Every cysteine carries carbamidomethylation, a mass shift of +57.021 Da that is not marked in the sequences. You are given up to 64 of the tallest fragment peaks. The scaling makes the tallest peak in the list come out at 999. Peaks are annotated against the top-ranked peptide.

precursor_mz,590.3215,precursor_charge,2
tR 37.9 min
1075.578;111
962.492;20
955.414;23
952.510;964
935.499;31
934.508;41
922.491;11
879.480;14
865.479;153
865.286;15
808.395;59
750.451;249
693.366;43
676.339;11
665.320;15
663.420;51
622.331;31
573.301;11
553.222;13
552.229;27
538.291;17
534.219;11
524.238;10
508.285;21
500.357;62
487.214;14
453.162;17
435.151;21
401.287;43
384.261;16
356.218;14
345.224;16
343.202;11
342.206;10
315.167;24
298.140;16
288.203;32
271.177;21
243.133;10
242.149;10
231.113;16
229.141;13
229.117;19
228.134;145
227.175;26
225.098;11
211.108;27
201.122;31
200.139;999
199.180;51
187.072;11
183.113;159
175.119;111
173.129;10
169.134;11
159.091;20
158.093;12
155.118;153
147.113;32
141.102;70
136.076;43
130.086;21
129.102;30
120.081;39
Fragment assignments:
- 175.12: y1 +R
- 288.20: y2 +L
- 401.29: y3 +L
- 500.36: y4 +V
- 663.42: y5 +Y
- 750.45: y6 +S
- 865.48: y7 +D
- 952.51: y8 +S
- 228.13: b2 +NI
- 315.17: b3 +S
- 158.09: y1-NH3
- 271.18: y2-NH3
- 384.26: y3-NH3
- 934.51: y8-H2O
- 211.11: b2-NH3
- 298.14: b3-NH3
- 200.14: a2
- 173.13: int(IS-CO)
- 183.11: int(IS-H2O)
- 199.18: int(LL-CO)
- 201.12: int(IS)
- 227.18: int(LL)
- 453.16: int(SDSY)
- 136.08: immonium Y
Assignment: NISDSYVLLR
Reliability: secure, 99%
Mods: none
Error: -0.9 ppm
Cleavages seen: 8 of 9
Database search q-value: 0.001
Protein: SsrA-binding protein (smpB, P0A834)
Organism: Escherichia coli
Cleavage: one end was not made by the enzyme
Order taken from the database: N1-I2

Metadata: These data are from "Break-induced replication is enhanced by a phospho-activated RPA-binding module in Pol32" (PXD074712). Organisms in this study: Escherichia coli and Saccharomyces cerevisiae. Trx-Pol32 RBM kinase reactions were reduced with TCEP, alkylated with iodoacetamide, desalted, digested with trypsin, cleaned up on C18, with optional TiO2 phosphopeptide enrichment. nanoLC on PepMap Neo C18, Orbitrap Exploris 480 with FAIMS, DDA HCD. Sample conditions: material: recombinant Trx-Pol32 RBM (aa 248-264) fusion protein expressed in E. coli; treatment: in vitro kinase reaction with TAP-tagged Rim11. Peptides were produced with trypsin as the protease. Fragmentation by HCD; spectra measured on Orbitrap Exploris 480.